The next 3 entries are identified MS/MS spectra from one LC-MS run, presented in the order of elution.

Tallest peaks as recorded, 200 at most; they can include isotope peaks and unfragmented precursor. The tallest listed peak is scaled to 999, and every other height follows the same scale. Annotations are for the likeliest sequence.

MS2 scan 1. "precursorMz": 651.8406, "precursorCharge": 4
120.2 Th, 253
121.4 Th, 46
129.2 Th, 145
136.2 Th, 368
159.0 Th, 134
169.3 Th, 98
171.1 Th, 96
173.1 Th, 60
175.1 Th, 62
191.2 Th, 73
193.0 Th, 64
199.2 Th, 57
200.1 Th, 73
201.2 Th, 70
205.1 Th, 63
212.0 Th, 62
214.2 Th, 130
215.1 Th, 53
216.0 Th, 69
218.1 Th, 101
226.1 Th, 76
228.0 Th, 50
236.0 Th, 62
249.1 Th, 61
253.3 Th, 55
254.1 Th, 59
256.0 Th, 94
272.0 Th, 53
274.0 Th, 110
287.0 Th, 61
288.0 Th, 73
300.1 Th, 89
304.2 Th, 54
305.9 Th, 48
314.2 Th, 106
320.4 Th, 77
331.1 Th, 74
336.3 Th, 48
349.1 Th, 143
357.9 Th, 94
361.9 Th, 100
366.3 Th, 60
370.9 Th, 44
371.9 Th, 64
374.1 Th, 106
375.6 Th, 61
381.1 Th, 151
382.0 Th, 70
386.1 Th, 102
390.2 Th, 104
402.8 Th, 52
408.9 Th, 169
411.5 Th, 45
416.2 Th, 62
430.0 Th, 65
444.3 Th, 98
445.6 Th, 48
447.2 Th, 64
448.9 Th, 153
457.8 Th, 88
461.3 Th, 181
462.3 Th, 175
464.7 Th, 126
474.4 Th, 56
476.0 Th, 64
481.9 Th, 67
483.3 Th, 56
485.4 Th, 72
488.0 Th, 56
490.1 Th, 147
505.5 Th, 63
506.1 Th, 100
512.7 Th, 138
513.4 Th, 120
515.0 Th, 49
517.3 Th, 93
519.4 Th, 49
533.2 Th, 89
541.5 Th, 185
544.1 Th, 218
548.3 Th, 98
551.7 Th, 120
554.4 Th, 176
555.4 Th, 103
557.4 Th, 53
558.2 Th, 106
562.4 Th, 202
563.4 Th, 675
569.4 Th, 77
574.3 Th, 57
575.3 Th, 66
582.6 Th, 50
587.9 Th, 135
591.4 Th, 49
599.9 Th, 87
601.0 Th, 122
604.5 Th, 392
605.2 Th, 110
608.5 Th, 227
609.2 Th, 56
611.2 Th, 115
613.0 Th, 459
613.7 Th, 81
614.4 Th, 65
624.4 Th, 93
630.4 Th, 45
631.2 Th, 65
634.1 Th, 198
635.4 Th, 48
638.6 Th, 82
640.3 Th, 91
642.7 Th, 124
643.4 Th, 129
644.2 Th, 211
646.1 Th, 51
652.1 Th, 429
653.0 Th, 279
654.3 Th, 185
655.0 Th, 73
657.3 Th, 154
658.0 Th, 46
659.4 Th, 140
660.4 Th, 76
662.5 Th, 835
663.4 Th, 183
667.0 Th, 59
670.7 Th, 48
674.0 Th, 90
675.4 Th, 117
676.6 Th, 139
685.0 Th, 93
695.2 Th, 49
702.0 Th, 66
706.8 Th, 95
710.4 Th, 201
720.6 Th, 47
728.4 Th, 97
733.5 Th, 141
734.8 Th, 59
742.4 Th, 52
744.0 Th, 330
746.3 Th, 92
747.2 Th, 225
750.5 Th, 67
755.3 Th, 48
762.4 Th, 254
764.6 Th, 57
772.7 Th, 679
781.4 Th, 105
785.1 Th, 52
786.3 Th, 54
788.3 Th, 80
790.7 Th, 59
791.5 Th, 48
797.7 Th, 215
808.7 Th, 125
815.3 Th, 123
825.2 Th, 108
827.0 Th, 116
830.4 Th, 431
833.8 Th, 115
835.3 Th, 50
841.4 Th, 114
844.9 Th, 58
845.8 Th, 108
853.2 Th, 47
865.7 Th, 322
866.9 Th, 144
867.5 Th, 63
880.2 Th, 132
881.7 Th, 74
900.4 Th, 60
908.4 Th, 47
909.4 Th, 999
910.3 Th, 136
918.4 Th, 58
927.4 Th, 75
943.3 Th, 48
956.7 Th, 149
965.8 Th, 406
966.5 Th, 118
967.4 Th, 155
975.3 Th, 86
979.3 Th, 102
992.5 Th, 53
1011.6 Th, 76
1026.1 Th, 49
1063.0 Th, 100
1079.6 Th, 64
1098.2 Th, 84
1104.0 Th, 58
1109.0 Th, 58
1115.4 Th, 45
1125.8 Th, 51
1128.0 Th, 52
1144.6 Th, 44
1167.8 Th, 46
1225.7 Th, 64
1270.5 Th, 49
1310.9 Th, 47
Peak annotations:
- y2 +AK, 218.1
- y4 +DK, 461.3
- y6 +VV, 659.4
- y10^2, 563.4
- y11^2 +V, 613.0
- y12^2 +V, 662.5
- y13^2 +Y, 744.0
- y14^2 +G, 772.7
- y15^2 +D, 830.4
- y16^2 +A, 865.7
- y17^2 +S, 909.4
- y18^2 +I, 965.8
- b3 +GGV, 214.2
- b7, 562.4
- b8 +I, 675.4
- b8-H2O, 657.3
- immonium F, 120.2
- immonium Y, 136.2
- y6 M+1, 660.4
Candidate peptides:
1. GGVGSGFIISADGYVVTNNHVVDKAK	0.99
Chemical formula: C115H182N32O37; Theoretical neutral mass: 2603.3344 Da; Backbone bonds with an ion: 14 of 25; Order not fixed by the main ion series: G1-V3, G4-F7, T17-H20, D23-K24, A25-K26

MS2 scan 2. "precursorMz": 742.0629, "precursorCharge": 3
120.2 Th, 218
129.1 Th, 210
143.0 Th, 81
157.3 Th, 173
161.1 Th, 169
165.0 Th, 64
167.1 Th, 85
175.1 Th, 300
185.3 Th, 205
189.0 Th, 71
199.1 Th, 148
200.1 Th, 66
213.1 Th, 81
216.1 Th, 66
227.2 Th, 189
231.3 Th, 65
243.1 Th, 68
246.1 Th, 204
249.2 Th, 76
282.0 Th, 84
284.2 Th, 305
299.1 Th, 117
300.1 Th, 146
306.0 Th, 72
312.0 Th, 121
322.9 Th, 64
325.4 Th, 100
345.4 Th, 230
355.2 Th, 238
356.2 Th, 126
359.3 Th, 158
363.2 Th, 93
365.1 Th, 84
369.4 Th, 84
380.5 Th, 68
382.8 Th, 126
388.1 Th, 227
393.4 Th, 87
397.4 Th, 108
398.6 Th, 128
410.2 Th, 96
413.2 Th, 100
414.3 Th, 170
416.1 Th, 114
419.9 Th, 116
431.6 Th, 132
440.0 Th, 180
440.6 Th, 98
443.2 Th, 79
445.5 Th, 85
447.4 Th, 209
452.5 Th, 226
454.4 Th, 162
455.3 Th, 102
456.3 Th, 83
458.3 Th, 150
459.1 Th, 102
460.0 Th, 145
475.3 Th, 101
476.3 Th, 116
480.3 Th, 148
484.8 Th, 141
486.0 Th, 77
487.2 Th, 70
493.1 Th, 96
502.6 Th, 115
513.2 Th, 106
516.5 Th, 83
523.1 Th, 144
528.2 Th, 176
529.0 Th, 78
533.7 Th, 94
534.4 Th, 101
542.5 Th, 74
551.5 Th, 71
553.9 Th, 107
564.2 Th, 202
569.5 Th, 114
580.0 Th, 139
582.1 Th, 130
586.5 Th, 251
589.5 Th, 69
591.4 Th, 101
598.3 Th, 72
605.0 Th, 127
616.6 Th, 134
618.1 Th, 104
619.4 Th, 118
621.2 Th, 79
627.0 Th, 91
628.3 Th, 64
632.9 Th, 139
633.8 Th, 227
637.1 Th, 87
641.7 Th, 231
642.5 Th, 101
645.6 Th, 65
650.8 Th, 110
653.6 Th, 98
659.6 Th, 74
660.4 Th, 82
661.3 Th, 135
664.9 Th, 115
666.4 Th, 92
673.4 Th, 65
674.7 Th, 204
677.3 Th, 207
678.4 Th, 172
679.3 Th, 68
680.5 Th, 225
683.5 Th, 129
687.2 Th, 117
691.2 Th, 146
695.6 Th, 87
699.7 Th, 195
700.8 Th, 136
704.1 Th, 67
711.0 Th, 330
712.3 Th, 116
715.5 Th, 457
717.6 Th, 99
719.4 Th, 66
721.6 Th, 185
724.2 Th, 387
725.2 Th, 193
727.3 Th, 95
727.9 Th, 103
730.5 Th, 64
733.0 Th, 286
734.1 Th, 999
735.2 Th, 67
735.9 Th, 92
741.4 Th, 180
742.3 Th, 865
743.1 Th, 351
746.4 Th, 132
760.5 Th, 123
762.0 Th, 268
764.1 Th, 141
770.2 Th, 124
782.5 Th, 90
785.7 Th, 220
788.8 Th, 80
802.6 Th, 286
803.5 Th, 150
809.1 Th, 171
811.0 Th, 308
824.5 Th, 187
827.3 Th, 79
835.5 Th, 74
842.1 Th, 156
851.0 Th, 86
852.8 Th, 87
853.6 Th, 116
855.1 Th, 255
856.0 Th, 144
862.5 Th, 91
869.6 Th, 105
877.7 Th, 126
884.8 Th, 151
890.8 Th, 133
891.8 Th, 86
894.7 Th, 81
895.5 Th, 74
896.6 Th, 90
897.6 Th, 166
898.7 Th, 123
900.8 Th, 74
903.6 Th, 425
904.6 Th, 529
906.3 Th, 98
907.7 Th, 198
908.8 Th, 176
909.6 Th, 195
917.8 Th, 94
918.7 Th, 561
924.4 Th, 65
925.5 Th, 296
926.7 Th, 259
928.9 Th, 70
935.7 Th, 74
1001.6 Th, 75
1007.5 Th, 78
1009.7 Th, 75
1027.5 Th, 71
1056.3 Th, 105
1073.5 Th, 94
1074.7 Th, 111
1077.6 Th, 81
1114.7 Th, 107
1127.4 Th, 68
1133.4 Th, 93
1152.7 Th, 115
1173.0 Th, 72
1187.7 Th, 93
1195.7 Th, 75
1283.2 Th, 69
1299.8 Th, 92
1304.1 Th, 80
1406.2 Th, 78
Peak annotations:
- y1 +R, 175.1
- y3 +VA, 345.4
- y4 +I, 458.3
- y5 +Q, 586.5
- y6 +E, 715.5
- y8 +TS, 903.6
- y12, 1299.8
- y13^2 +F, 724.2
- b8, 925.5
- b11^2 +PEG, 605.0
- b4-H2O, 475.3
- b4-NH3, 476.3
- b7-H2O, 760.5
- b15-H2O^2, 811.0
- immonium F, 120.2
Candidate peptides:
1. QVQHAITFPEGLTSEQIVAR	0.99
Chemical formula: C98H158N28O31; Theoretical neutral mass: 2223.1648 Da; Backbone bonds with an ion: 9 of 19; Order not fixed by the main ion series: Q1-T7, P9-G11, T13-S14, V18-A19

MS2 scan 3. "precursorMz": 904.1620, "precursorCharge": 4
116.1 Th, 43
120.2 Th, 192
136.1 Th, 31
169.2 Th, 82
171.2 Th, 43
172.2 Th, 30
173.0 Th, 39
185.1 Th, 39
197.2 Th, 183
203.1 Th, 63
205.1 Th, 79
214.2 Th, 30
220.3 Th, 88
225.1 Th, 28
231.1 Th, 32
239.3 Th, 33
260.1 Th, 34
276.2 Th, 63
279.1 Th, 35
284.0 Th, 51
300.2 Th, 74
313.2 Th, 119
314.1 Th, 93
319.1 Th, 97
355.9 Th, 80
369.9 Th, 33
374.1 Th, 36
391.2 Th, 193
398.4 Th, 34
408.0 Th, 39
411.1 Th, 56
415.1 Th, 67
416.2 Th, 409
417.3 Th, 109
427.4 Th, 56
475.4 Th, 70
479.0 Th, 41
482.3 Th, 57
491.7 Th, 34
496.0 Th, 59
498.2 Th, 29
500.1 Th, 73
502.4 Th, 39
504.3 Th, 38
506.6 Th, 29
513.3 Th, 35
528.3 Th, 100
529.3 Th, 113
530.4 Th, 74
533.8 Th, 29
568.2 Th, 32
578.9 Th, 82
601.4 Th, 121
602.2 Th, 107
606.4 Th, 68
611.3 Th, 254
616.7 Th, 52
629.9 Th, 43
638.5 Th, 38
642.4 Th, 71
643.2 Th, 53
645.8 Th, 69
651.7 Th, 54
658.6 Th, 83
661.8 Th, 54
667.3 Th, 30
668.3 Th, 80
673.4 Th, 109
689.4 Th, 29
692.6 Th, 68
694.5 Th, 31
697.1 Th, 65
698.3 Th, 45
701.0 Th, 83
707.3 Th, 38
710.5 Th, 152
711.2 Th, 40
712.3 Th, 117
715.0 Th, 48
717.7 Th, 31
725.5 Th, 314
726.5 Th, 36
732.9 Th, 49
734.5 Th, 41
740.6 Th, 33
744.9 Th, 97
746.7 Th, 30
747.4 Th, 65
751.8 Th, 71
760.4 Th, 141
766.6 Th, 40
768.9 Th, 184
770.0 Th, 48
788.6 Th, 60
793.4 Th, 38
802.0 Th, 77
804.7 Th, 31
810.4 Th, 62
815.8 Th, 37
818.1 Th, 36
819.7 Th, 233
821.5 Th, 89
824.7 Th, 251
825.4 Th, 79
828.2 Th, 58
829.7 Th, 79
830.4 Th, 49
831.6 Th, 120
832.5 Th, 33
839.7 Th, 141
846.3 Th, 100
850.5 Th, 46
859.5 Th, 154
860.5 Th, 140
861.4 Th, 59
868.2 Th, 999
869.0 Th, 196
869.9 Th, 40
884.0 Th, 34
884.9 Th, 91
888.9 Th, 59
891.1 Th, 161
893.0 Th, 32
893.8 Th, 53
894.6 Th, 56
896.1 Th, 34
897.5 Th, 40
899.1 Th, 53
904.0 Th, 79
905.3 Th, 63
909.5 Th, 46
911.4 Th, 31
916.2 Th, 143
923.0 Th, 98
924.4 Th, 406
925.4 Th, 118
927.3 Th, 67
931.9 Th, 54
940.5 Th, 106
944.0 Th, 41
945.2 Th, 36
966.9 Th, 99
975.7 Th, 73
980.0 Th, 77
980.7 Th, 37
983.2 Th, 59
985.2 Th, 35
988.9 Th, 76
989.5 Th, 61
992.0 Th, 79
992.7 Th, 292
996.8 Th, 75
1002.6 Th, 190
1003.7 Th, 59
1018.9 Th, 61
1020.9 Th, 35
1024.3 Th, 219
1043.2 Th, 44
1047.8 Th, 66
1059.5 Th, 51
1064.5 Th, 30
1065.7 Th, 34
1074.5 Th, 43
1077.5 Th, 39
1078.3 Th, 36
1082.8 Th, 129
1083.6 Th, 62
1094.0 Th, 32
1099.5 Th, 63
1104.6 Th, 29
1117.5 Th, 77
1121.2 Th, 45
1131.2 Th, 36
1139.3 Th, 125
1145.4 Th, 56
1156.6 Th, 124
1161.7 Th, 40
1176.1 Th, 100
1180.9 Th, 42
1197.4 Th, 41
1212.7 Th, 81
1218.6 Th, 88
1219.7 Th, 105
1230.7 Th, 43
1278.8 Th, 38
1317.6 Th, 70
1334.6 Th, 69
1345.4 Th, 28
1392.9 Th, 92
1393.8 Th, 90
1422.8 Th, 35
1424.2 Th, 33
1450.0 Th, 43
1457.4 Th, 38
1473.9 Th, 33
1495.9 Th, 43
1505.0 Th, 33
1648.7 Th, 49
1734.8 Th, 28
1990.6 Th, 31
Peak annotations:
- y4, 482.3
- y7 +GGN, 710.5
- y7^2, 355.9
- y8 +E, 839.7
- y9 +Y, 1002.6
- y11 +TD, 1218.6
- y13 +GF, 1422.8
- y13^2, 712.3
- y16^2 +PTN, 868.2
- y17^2 +L, 924.4
- y32^3, 1156.6
- b2 +FG, 205.1
- b3 +A, 276.2
- b4 +D, 391.2
- b7 +PYH, 788.6
- b13^2, 725.5
- b17^2, 940.5
- y8-H2O, 821.5
- b14^2 or y14^2, 768.9
- b15^2 or y15^2, 819.7
- immonium F, 120.2
- y9 M+1, 1003.7
Candidate peptides:
1. FGADPYHTGFQLDSTELPTNGFTDYEGGNLGHR	0.99
Chemical formula: C160H225N43O54; Theoretical neutral mass: 3612.6182 Da; Backbone bonds with an ion: 14 of 32; Source protein: Glutamine synthetase (glnA, A0A1S1P5A7); Order not fixed by the main ion series: P5-H7, T8-D13, S14-E16, P18-N20, G21-F22, T23-D24, G27-N29, L30-R33

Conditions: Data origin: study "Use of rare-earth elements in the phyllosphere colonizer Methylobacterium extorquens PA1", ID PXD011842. Sample species: Methylorubrum extorquens PA1. Conditions of this sample: strain: PA1; material: bacterial cells; setting: in planta (Arabidopsis thaliana phyllosphere). The protease used was trypsin. Acquisition details: instrument Orbitrap Fusion, fragmentation HCD. Expect fragment mass errors of up to 0.5 m/z.